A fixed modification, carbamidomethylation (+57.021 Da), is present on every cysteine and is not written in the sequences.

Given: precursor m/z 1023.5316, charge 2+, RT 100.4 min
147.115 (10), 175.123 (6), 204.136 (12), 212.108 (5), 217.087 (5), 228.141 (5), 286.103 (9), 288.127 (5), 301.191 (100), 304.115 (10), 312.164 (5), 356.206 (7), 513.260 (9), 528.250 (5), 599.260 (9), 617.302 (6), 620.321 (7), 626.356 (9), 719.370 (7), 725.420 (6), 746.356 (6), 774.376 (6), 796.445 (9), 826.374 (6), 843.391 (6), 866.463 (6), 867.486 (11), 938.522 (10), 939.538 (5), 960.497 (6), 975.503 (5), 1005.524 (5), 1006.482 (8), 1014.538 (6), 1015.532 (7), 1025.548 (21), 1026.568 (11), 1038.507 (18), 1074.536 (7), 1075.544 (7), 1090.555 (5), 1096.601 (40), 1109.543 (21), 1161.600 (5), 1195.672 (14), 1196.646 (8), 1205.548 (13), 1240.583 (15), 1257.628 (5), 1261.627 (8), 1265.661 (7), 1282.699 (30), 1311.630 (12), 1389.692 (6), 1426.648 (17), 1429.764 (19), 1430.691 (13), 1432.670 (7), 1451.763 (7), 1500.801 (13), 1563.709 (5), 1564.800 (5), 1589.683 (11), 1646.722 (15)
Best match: ESLSEAFSVASAAAVLSHNR
Probability correct: 0.99
Formula: C87H140N26O31 | Mass error: +15.1 ppm | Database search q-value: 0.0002 | From protein: Dolichyl-diphosphooligosaccharide--protein glycosyltransferase subunit 2 (RPN2, P04844) | Taxon: Homo sapiens | Measured neutral mass: 2045.049 Da | Cleavage: one end was not made by the enzyme
Peak assignments: 1096.601: y11, 1282.699: y13, 1025.548: y10, 1429.764: y14, 1195.672: y12, 1500.801: y15, 867.486: y8, 938.522: y9, 796.445: y7, 513.260: y4, 599.260: b6-H2O, 1265.661: y13-NH3, 175.123: y1, 725.420: y6, 1014.538: precursor-H2O++, 746.356: b7-H2O, 217.087: b2, 312.164: b3-H2O

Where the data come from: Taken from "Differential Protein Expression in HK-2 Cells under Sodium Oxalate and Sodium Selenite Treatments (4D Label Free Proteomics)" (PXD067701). The sample derives from Homo sapiens. Sample conditions: strain: HK-2; material: cells; treatment: sodium oxalate. Protein cleavage by trypsin. Acquisition details: instrument Q Exactive, fragmentation HCD.